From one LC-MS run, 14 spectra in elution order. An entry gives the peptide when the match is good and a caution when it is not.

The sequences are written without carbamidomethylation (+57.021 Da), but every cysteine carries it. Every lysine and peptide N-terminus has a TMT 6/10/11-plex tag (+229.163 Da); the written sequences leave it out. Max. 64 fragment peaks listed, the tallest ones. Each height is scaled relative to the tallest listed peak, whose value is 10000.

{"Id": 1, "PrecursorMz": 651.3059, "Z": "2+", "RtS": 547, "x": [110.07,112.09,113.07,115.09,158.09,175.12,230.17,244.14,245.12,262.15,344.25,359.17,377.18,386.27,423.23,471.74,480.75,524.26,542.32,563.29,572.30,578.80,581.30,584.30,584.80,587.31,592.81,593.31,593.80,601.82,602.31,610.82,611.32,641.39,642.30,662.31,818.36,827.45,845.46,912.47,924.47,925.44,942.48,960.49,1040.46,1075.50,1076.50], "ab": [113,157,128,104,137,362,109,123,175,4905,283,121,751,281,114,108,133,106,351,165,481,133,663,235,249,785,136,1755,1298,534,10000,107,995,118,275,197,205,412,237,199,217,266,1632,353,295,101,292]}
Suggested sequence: RS(+79.97)SVADDSR - 55% / RSS(+79.97)VADDSR - 45%
The doubt is over which residue is modified.
Protein: Interferon-induced, double-stranded RNA-activated protein kinase isoform X1 (eif2ak2, A0AC58GZP4)
Protein's organism: Danio rerio
Neutral mass: 1300.597 Da
Annotation for the leading candidate: 112.09 (imm R-NH3); 158.09 (y1-NH3); 175.12 (y1); 230.17 (tag ion); 244.14 (y2-H2O); 245.12 (y2-NH3); 262.15 (y2); 359.17 (y3-H2O); 377.18 (y3); 386.27 (b1); 471.74 (b7-H3PO4++); 542.32 (b3-H3PO4); 602.31 (p-H3PO4++); 641.39 (b4-H3PO4); 642.30 (p-H2O++); 662.31 (y6); 818.36 (y8-H3PO4); 827.45 (b6-H3PO4); 942.48 (b7-H3PO4); 1040.46 (b7)

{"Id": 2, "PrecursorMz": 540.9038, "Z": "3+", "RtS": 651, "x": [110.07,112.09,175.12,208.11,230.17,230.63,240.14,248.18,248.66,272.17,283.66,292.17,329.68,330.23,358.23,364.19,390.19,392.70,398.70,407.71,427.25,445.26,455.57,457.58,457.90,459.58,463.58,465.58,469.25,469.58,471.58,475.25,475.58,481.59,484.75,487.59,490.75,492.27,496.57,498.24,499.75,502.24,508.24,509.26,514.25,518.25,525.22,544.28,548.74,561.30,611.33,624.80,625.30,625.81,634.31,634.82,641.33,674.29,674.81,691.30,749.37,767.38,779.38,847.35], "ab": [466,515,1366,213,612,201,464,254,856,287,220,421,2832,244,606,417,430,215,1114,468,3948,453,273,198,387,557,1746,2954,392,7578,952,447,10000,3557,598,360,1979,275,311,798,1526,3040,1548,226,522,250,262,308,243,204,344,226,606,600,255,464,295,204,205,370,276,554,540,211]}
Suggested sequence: QS(+79.97)PSSS(+79.97)PTRER - 95%
Modifications: phosphorylation on S2 and phosphorylation on S6
Elemental formula: C56[13C]4H104N19[15N]O28P2
Calculated mass: 1619.6909 Da
Protein: choline-phosphate cytidylyltransferase (pcyt1aa, A0A8M9Q8R8)
Protein's organism: Danio rerio
Neutral mass: 1619.690 Da
Residues whose order the peaks leave open: P3-S6, P7-T8, R9-E10
Annotation: 112.09 (imm R-NH3); 175.12 (y1); 230.17 (tag ion); 230.63 (y3++); 329.68 (y5++); 330.23 (a1); 358.23 (b1); 364.19 (y6-H3PO4++); 407.71 (y7-H3PO4++); 427.25 (b2-H3PO4); 499.75 (y9-H3PO4++); 508.24 (p-H3PO4+++); 525.22 (b2); 544.28 (y4-NH3); 548.74 (y9++); 611.33 (b4-H3PO4); 641.33 (y5-NH3); 674.81 (b10-H3PO4++); 691.30 (b4-H2O)

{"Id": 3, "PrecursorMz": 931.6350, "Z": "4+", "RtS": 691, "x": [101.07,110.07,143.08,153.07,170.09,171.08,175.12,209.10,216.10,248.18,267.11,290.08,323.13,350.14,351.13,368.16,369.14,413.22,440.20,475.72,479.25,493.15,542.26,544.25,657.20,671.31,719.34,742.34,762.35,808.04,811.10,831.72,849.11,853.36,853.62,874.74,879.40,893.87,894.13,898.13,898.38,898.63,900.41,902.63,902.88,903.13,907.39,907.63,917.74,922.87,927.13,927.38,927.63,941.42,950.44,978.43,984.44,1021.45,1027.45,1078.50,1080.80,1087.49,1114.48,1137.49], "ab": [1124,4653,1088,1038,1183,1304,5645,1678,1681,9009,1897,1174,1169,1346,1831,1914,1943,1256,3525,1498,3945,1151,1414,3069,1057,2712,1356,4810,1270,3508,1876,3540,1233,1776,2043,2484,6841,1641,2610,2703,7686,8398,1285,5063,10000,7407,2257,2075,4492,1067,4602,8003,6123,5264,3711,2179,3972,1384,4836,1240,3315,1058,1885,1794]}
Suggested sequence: QS(+79.97)STCEEAEEAHEHSGTEQAEHAHAEETHR - 50% / QSS(+79.97)TCEEAEEAHEHSGTEQAEHAHAEETHR - 20% / QSSTCEEAEEAHEHS(+79.97)GTEQAEHAHAEETHR - 10% / QSST(+79.97)CEEAEEAHEHSGTEQAEHAHAEETHR - 5% / other - 15%
The doubt is over which residue is modified.
Protein: Protein NOXP20 isoform X1 (fam114a1, A0A8M3B814)
Protein's organism: Danio rerio
Neutral mass: 3722.511 Da
Annotation for the leading candidate: 101.07 (imm Q); 110.07 (imm H); 175.12 (y1); 350.14 (internal-ETH-H2O); 368.16 (internal-ETH); 413.22 (y3); 440.20 (y7++); 475.72 (y8++); 542.26 (y4); 544.25 (y9++); 671.31 (y5); 742.34 (y6); 879.40 (y7); 927.13 (p-H2O++++); 927.38 (p-NH3++++); 927.63 (p-NH3++++ M+1); 950.44 (y8); 1087.49 (y9)

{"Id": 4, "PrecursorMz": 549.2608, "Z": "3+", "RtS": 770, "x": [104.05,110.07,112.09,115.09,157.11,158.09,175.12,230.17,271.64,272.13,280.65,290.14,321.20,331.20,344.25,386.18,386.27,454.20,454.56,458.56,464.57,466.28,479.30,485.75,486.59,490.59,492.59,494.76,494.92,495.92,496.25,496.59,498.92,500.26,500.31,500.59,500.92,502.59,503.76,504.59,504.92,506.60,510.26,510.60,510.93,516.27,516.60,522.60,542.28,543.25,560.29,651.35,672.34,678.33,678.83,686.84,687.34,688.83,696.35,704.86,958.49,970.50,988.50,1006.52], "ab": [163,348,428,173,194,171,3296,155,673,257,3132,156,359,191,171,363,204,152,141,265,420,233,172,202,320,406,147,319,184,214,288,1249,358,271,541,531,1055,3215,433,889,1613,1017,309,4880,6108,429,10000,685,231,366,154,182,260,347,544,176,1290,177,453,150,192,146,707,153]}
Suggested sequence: RVSS(+79.97)MTDNRDR - 65% / RVS(+79.97)SMTDNRDR - 35%
The doubt is over which residue is modified.
Protein: Eukaryotic translation initiation factor 4 gamma 1a isoform X1 (eif4g1a, A0A8M3B020)
Protein's organism: Danio rerio
Neutral mass: 1644.761 Da
Annotation for the leading candidate: 104.05 (imm M); 112.09 (imm R-NH3); 157.11 (y1-H2O); 158.09 (y1-NH3); 175.12 (y1); 230.17 (tag ion); 271.64 (y4-H2O++); 272.13 (y2-H2O); 280.65 (y4++); 290.14 (y2); 321.20 (b4-H3PO4++); 386.18 (internal-DNR); 386.27 (b1); 454.20 (y7++); 494.76 (b7-H3PO4++); 516.60 (p-H3PO4+++); 542.28 (y4-H2O); 543.25 (p-H2O+++); 560.29 (y4); 687.34 (b10-H3PO4++); 988.50 (b7-H3PO4)

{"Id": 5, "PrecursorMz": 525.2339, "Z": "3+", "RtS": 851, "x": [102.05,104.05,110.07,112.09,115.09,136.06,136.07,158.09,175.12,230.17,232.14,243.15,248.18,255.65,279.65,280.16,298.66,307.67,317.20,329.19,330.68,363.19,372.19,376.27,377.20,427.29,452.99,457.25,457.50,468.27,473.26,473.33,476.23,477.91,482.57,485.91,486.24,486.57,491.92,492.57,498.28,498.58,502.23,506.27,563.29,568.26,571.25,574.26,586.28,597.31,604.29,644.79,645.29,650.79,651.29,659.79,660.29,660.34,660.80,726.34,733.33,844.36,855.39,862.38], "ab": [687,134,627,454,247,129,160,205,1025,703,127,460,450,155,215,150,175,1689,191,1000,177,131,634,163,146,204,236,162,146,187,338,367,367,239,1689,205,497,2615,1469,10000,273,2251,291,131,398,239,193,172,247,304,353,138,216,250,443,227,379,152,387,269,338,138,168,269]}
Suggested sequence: SS(+79.97)SMEEERPGR - 50% / SSS(+79.97)MEEERPGR - 45%
The doubt is over which residue is modified.
Protein: Protein ITPRID2 isoform X1 (itprid2, A0AC58GHL7)
Protein's organism: Danio rerio
Neutral mass: 1572.680 Da
Annotation for the leading candidate: 102.05 (imm E); 104.05 (imm M); 112.09 (imm R-NH3); 158.09 (y1-NH3); 175.12 (y1); 230.17 (tag ion); 232.14 (y2); 243.15 (y4++); 298.66 (y5-H2O++); 307.67 (y5++); 317.20 (b1); 329.19 (y3); 363.19 (y6-H2O++); 372.19 (y6++); 468.27 (y4-NH3); 473.26 (b3-H3PO4); 492.57 (p-H3PO4+++); 502.23 (y8++); 574.26 (b8-H3PO4++); 597.31 (y5-NH3); 604.29 (b4-H3PO4); 733.33 (b5-H3PO4); 855.39 (y7-NH3); 862.38 (b6-H3PO4)

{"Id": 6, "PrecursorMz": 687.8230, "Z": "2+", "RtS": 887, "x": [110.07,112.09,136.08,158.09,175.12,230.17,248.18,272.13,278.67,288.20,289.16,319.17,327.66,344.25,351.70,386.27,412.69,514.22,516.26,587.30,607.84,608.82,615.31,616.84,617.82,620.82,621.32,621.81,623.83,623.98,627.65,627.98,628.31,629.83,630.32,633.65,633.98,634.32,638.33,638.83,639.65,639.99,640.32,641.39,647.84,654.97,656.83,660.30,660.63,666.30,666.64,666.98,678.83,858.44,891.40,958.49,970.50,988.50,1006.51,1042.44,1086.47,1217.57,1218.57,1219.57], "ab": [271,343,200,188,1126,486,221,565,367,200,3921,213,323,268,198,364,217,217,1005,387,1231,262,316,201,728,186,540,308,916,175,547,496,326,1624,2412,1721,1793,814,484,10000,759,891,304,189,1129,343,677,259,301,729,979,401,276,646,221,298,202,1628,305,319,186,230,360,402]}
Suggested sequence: RVSS(+79.97)MTDNR - 45% / RVS(+79.97)SMTDNR - 45% / RVSSMT(+79.97)DNR - 10%
The doubt is over which residue is modified.
Protein: Eukaryotic translation initiation factor 4 gamma 1a isoform X1 (eif4g1a, A0A8M3B020)
Protein's organism: Danio rerio
Neutral mass: 1373.631 Da
Annotation for the leading candidate: 112.09 (imm R-NH3); 158.09 (y1-NH3); 175.12 (y1); 230.17 (tag ion); 272.13 (y2-NH3); 289.16 (y2); 386.27 (b1); 638.83 (p-H3PO4++); 641.39 (b4-H3PO4); 891.40 (y8-H3PO4); 988.50 (b7-H3PO4); 1086.47 (b7)

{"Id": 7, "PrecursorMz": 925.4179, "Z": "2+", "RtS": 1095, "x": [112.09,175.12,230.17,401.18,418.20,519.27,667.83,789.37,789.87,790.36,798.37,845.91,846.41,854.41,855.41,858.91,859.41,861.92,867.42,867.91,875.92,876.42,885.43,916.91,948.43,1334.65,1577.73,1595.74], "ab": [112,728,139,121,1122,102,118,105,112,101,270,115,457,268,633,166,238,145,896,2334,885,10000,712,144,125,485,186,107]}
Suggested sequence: GYS(+79.97)RENLTSDNER - 90%
Modifications: phosphorylation on S3
Elemental formula: C69[13C]4H118N22[15N]O31P
Calculated mass: 1848.8206 Da
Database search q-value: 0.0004
Protein: Tight junction protein ZO-2a isoform X1 (tjp2a, A0A8M3B637)
Protein's organism: Danio rerio
Neutral mass: 1848.821 Da
Residues whose order the peaks leave open: G1-E5, N6-D10, N11-E12
Annotation: 112.09 (imm R-NH3); 175.12 (y1); 230.17 (tag ion); 401.18 (y3-NH3); 418.20 (y3); 519.27 (b3-H3PO4); 667.83 (b10-H3PO4++); 789.37 (b12-H3PO4++); 789.87 (b12-H3PO4++ M+1); 876.42 (p-H3PO4++); 916.91 (p-NH3++); 948.43 (y8); 1334.65 (b10-H3PO4); 1577.73 (b12-H3PO4)

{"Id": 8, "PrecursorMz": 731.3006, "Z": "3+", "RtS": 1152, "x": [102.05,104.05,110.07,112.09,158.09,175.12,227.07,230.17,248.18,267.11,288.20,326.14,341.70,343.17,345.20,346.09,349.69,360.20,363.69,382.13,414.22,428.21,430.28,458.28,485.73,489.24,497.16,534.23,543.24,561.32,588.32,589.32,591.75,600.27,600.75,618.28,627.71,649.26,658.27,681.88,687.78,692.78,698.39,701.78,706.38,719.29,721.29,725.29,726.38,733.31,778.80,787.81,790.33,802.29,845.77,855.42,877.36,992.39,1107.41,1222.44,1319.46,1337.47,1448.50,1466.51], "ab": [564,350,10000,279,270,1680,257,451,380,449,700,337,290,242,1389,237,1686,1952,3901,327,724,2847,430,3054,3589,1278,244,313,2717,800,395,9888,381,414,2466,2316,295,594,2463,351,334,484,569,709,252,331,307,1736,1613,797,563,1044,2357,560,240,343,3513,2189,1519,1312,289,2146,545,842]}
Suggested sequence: DLMHEDDDDSGDEEGQR - 99%
Modifications: only the fixed ones
Elemental formula: C82[13C]4H131N24[15N]O40S
Calculated mass: 2190.8810 Da
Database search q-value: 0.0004
Protein: NSFL1 cofactor p47 (nsfl1c, Q5U3U1)
Protein's organism: Danio rerio
Neutral mass: 2190.880 Da
Residues whose order the peaks leave open: G15-Q16
Annotation: 102.05 (imm E); 104.05 (imm M); 110.07 (imm H); 112.09 (imm R-NH3); 158.09 (y1-NH3); 175.12 (y1); 230.17 (tag ion); 267.11 (internal-HE); 343.17 (y3-NH3); 345.20 (b1); 346.09 (internal-DDD); 360.20 (y3); 363.69 (b4++); 382.13 (internal-HED); 428.21 (b5++); 430.28 (a2); 458.28 (b2); 485.73 (b6++); 489.24 (y4); 497.16 (internal-HEDD); 534.23 (b7-H2O++); 543.24 (b7++); 561.32 (a3); 589.32 (b3); 591.75 (b8-H2O++); 600.27 (y5-H2O); 600.75 (b8++); 618.28 (y5); 649.26 (b9-H2O++); 658.27 (b9++); 692.78 (b10-H2O++); 698.39 (a4); 701.78 (b10++); 721.29 (b11-H2O++); 725.29 (p-H2O+++); 726.38 (b4); 733.31 (y6); 778.80 (b12-H2O++); 787.81 (b12++); 790.33 (y7); 802.29 (y14++); 855.42 (b5); 877.36 (y8); 992.39 (y9); 1107.41 (y10); 1222.44 (y11); 1319.46 (y12-H2O); 1337.47 (y12); 1448.50 (y13-H2O); 1466.51 (y13)

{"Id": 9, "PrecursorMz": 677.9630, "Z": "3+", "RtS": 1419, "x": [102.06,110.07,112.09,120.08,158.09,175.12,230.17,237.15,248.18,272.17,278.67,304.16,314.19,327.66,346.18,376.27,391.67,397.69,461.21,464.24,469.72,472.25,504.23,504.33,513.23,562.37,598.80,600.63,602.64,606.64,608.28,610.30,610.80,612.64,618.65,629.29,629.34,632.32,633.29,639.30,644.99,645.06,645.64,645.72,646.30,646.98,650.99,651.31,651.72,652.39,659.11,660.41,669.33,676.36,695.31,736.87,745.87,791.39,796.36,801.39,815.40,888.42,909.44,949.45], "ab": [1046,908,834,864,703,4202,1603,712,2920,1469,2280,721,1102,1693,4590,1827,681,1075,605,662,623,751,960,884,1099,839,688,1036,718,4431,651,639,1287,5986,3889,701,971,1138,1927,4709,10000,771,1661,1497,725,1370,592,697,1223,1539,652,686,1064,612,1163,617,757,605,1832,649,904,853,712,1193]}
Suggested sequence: SRT(+79.97)AS(+79.97)GSSITSFDGNR - 75% / S(+79.97)RTAS(+79.97)GSSITSFDGNR - 15% / SRT(+79.97)ASGS(+79.97)SITSFDGNR - 5%
The doubt is over which residue is modified.
Protein: Protein NDRG1a isoform X1 (ndrg1a, A0AC58HZ95)
Protein's organism: Danio rerio
Neutral mass: 2030.867 Da
Annotation for the leading candidate: 112.09 (imm R-NH3); 120.08 (imm F); 158.09 (y1-NH3); 175.12 (y1); 230.17 (tag ion); 237.15 (b2++); 278.67 (b3-H3PO4++); 314.19 (b4-H3PO4++); 327.66 (b3++); 346.18 (y3); 397.69 (b5-H3PO4++); 461.21 (y4); 469.72 (b7-H3PO4++); 513.23 (b8-H3PO4++); 608.28 (y5); 695.31 (y6); 796.36 (y7); 909.44 (y8)

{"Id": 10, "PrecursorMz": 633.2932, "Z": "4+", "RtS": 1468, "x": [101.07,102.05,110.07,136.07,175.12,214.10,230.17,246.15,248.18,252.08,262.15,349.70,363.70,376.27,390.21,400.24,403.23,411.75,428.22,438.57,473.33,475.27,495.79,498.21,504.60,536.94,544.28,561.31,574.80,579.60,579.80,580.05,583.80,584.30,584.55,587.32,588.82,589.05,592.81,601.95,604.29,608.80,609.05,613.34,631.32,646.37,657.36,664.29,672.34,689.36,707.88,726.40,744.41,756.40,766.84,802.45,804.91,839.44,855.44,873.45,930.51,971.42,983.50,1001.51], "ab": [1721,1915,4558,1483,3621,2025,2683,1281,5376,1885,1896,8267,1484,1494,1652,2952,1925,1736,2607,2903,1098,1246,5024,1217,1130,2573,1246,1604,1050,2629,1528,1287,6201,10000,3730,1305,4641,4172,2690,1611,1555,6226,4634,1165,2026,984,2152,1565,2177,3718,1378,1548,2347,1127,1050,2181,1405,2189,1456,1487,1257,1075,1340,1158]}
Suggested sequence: TS(+79.97)PCPS(+79.97)PTHGEPAPPIRPSR - 95%
Modifications: phosphorylation on S2 and phosphorylation on S6
Elemental formula: C99[13C]4H167N30[15N]O37P2S
Calculated mass: 2529.1440 Da
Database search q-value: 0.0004
Protein: Synaptojanin-1 (synj1, A0A8M2B1N6)
Protein's organism: Danio rerio
Neutral mass: 2529.144 Da
Residues whose order the peaks leave open: T1-S2, P3-S6, G10-E11, P12-A13, P14-P18
Annotation: 102.05 (imm E); 110.07 (imm H); 175.12 (y1); 230.17 (tag ion); 262.15 (y2); 400.24 (b2-H3PO4); 403.23 (y7-NH3++); 411.75 (y7++); 438.57 (y12+++); 495.79 (y9++); 498.21 (b2); 504.60 (y14+++); 588.82 (y11++); 608.80 (p-H3PO4++++); 609.05 (p-H3PO4++++ M+1); 657.36 (y12++); 707.88 (y13++); 756.40 (y14++); 839.44 (y16-H3PO4++)

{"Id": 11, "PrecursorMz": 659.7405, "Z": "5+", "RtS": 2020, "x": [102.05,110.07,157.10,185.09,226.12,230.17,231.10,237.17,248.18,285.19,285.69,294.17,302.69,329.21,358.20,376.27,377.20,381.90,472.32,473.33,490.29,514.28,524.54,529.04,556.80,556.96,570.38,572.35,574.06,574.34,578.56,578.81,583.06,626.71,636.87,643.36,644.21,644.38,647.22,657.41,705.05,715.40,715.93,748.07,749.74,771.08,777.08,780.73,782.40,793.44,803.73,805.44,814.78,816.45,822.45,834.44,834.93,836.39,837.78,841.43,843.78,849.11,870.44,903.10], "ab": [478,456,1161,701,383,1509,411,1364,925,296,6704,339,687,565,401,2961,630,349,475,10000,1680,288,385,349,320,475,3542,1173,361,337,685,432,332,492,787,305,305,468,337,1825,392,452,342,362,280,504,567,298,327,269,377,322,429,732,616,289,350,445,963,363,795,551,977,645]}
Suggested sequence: M(+15.99)LPQAKES(+79.97)S(+79.97)EESKESISPPK - 50% / M(+15.99)LPQAKESSEES(+79.97)KES(+79.97)ISPPK - 10% / M(+15.99)LPQAKESS(+79.97)EESKES(+79.97)ISPPK - 10% / M(+15.99)LPQAKES(+79.97)SEESKES(+79.97)ISPPK - 10% / other - 20%
The doubt is over which residue is modified.
Neutral mass: 3293.666 Da
Annotation for the leading candidate: 102.05 (imm E); 157.10 (internal-SP-CO); 185.09 (internal-SP); 226.12 (internal-PQ); 230.17 (tag ion); 237.17 (y2++); 285.69 (y3++); 329.21 (y4++); 376.27 (y1); 377.20 (b1); 473.33 (y2); 490.29 (b2); 570.38 (y3); 572.35 (b6++); 636.87 (b7++); 657.41 (y4); 715.40 (b4); 715.93 (y9++)

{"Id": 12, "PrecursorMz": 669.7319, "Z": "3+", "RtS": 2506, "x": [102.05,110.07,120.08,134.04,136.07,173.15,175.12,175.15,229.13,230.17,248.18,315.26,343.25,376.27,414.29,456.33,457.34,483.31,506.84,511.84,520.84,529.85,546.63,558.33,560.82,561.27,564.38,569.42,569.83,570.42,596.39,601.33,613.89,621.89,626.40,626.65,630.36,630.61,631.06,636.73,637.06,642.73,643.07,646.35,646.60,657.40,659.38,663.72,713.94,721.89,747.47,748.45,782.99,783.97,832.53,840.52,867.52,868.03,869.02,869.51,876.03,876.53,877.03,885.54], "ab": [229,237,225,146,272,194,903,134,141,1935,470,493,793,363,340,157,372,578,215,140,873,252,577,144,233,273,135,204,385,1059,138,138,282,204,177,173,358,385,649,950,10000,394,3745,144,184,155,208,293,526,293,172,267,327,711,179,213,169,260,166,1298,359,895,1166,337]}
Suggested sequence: IAS(+79.97)ISKPLTAAAVAR - 99%
Modifications: phosphorylation on S3
Elemental formula: C81[13C]8H158N21[15N]2O26P
Calculated mass: 2006.1695 Da
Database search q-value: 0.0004
Protein: Lactamase, beta (lactb, Q503N1)
Protein's organism: Danio rerio
Neutral mass: 2006.174 Da
Residues whose order the peaks leave open: P7-L8, A10-A14
Annotation: 175.12 (y1); 229.13 (y2-NH3); 230.17 (tag ion); 315.26 (a1); 343.25 (b1); 414.29 (b2); 483.31 (b3-H3PO4); 520.84 (b6-H3PO4++); 558.33 (y6); 560.82 (b6-H2O++); 569.83 (b6++); 596.39 (b4-H3PO4); 613.89 (y10++); 637.06 (p-H3PO4+++); 657.40 (y11++); 659.38 (y7); 663.72 (p-H2O+++); 713.94 (y12++); 747.47 (b11-H3PO4++); 748.45 (y13-H3PO4++); 782.99 (b12-H3PO4++); 783.97 (y14-H3PO4++); 832.53 (b13-H3PO4++); 868.03 (b14-H3PO4++); 869.51 (y9)

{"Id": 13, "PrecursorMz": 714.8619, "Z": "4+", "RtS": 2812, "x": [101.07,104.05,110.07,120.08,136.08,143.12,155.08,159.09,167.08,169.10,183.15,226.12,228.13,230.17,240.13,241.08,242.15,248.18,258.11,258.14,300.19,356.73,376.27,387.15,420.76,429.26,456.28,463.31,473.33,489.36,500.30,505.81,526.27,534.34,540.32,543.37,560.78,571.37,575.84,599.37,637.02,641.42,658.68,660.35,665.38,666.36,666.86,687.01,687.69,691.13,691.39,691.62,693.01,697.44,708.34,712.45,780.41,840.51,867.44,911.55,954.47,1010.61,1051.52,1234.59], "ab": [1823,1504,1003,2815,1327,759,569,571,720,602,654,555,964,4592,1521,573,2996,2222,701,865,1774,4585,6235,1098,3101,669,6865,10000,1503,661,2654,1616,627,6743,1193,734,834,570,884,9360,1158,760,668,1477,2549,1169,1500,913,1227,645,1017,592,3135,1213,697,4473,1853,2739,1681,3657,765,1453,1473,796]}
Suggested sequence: AQAVLQAVS(+79.97)AVQEGGSPSSDMASK - 65% / AQAVLQAVSAVQEGGS(+79.97)PSSDMASK - 30%
The doubt is over which residue is modified.
Protein: Polypyrimidine tract-binding protein 2b (ptbp2b, A5PM68)
Protein's organism: Danio rerio
Neutral mass: 2855.418 Da
Annotation for the leading candidate: 101.07 (imm Q); 104.05 (imm M); 228.13 (internal-VQ); 230.17 (tag ion); 242.15 (internal-LQ); 258.11 (internal-QE); 376.27 (y1); 387.15 (internal-PSSD); 429.26 (b2); 463.31 (y2); 500.30 (b3); 526.27 (y8++); 534.34 (y3); 560.78 (y9-H2O++); 571.37 (a4); 599.37 (b4); 665.38 (y4); 712.45 (b5); 780.41 (y5); 840.51 (b6); 867.44 (y6); 911.55 (b7); 954.47 (y7); 1010.61 (b8); 1051.52 (y8); 1234.59 (y11-H2O)

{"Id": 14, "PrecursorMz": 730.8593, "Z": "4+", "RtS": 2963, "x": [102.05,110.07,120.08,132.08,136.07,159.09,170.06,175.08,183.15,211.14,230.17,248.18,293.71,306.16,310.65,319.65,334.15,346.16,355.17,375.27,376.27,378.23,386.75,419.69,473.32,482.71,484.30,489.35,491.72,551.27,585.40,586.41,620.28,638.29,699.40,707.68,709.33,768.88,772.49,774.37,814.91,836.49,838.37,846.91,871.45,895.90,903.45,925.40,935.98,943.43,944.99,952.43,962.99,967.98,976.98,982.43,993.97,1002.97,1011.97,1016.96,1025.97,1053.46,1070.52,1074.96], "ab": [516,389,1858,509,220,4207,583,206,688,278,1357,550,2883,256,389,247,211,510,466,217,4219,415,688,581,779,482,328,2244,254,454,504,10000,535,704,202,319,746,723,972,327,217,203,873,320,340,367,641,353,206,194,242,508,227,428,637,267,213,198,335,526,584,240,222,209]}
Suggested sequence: SSM(+15.99)SAESGAGS(+79.97)KSS(+79.97)LFWPLK - 50% / SSM(+15.99)SAESGAGS(+79.97)KS(+79.97)SLFWPLK - 40% / SSM(+15.99)SAESGAGSKS(+79.97)S(+79.97)LFWPLK - 5%
The doubt is over which residue is modified.
Protein: Uncharacterized protein LOC562053 (LOC562053, A0AB13A8W4)
Protein's organism: Danio rerio
Neutral mass: 2919.408 Da
Annotation for the leading candidate: 102.05 (imm E); 120.08 (imm F); 159.09 (imm W); 183.15 (internal-PL-CO); 211.14 (internal-PL); 230.17 (tag ion); 293.71 (y3++); 306.16 (internal-FW-CO); 334.15 (internal-FW); 376.27 (y1); 378.23 (y4-NH3++); 386.75 (y4++); 489.35 (y2); 551.27 (b3); 586.41 (y3); 620.28 (b4-H2O); 638.29 (b4); 709.33 (b5); 768.88 (b12-H3PO4++); 772.49 (y4); 774.37 (b6-CH4SO); 838.37 (b6); 895.90 (b14-H3PO4++); 925.40 (b7); 952.43 (b15-H3PO4++); 982.43 (b8); 1025.97 (b16-H3PO4++); 1053.46 (b9); 1074.96 (b16++)

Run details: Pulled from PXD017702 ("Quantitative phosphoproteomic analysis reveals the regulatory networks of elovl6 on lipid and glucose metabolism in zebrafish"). Organism of origin: Danio rerio. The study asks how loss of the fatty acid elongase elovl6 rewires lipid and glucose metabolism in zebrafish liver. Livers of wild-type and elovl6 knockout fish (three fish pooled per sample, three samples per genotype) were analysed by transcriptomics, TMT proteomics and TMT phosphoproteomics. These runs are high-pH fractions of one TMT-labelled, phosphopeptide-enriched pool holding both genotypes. Liver lysis in 8 M urea, trypsin digestion, TMT labelling and pooling, high-pH reverse-phase fractionation into 6 fractions, IMAC phosphopeptide enrichment; nanoLC (EASY-nLC 1000) Q Exactive Plus DDA, HCD. Sample conditions: material: liver; extract: IMAC phosphopeptide enrichment; tmt mix: wild type and elovl6 knockout livers. Protease for the digest: trypsin. Spectra were acquired by HCD fragmentation; the instrument was Q Exactive Plus.